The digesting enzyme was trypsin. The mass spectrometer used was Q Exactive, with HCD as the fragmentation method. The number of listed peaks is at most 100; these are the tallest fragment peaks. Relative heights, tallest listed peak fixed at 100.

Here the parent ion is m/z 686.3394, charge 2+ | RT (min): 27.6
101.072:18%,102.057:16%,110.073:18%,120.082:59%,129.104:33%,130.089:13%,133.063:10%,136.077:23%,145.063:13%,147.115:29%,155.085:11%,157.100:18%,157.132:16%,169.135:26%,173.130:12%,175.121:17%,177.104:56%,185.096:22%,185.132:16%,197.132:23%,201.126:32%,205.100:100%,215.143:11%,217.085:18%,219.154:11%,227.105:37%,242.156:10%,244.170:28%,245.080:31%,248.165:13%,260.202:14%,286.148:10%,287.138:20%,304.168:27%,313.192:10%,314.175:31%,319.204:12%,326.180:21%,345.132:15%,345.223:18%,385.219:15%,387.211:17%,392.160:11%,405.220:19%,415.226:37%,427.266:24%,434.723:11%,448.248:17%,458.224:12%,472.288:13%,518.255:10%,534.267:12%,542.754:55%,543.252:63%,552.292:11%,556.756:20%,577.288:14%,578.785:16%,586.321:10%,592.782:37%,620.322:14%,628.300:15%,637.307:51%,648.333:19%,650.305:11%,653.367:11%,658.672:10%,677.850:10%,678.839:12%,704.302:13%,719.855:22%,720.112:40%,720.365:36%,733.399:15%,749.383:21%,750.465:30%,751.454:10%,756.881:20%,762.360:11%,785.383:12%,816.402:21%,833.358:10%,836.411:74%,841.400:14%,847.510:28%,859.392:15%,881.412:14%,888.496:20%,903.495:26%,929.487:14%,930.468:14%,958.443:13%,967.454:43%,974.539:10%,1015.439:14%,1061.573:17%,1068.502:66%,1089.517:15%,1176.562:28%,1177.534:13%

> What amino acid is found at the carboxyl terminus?
Lysine (K).

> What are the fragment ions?
147.115 is y1; 248.165 is y2; 319.204 is y3; 448.248 is y4; 577.288 is y5; 648.333 is y6; 749.383 is y7; 836.411 is y8; 967.454 is y9; 1068.502 is y10; 205.100 is b2; 304.168 is b3; 405.220 is b4; 129.104 is y1-H2O; 130.089 is y1-NH3; 387.211 is b4-H2O; 518.255 is b5-H2O; 177.104 is a2; 102.057 is immonium E; 120.082 is immonium F

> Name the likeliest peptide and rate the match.
GFVTMSTAEEATK
Estimated probability: 0.99
Next best: n/a